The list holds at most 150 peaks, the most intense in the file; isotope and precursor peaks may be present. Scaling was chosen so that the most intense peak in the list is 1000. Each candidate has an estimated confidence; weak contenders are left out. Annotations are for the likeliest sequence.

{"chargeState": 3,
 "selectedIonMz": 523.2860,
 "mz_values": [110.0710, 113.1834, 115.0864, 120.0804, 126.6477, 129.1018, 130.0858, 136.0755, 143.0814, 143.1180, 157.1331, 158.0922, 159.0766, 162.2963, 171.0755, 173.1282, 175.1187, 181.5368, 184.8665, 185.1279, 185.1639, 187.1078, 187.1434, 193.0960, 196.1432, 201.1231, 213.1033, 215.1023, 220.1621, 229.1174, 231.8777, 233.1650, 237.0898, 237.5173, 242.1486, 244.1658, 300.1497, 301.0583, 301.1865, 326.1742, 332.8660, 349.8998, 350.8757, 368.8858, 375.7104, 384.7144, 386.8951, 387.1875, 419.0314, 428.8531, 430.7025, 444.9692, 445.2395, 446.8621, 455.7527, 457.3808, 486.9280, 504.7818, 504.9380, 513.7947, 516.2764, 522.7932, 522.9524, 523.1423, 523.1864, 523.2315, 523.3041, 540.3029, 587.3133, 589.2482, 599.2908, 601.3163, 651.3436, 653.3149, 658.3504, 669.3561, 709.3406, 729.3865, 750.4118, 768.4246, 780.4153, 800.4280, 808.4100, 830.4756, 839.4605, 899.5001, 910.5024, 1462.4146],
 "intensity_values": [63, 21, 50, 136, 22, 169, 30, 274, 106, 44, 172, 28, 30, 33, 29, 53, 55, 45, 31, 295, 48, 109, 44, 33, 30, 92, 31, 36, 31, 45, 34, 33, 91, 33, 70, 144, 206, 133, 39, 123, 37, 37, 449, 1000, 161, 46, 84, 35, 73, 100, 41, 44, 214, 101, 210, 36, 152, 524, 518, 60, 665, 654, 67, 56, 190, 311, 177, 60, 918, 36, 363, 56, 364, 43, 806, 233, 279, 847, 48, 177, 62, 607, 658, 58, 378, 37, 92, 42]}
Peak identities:
115.09	AA-CO internal
129.10	y1-H2O
130.09	y1-NH3
143.08	AA internal
157.13	a2
159.08	AS internal
173.13	TV-CO internal
185.13	b2
201.12	TV internal
242.15	b3
244.17	y2
301.19	y3
445.24	y5
516.28	y6
587.31	y7
651.34	b8-H2O
658.35	y8
669.36	b8
729.39	y9
750.41	b9-H2O
768.42	b9
800.43	y10
839.46	b10
899.50	y11
910.50	b11
Proposed peptide: LAGASPATVAAAAAGSGPK, 0.99
Calculated mass: 1566.8366 Da
Mass error: -0.3 ppm
Intensity explained: 43%
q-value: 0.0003
Protein's organism: Homo sapiens
Measured neutral mass: 1566.836 Da
Order not fixed by the main ion series: L1-A2, A4-T8, G15-S16, P18-K19

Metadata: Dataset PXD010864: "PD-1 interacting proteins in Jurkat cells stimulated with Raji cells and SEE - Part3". The sample material stems from Homo sapiens. Protease for the digest: trypsin. These spectra were measured on Orbitrap Fusion Lumos. The software merged each recognised isotope cluster into one peak at charge 1.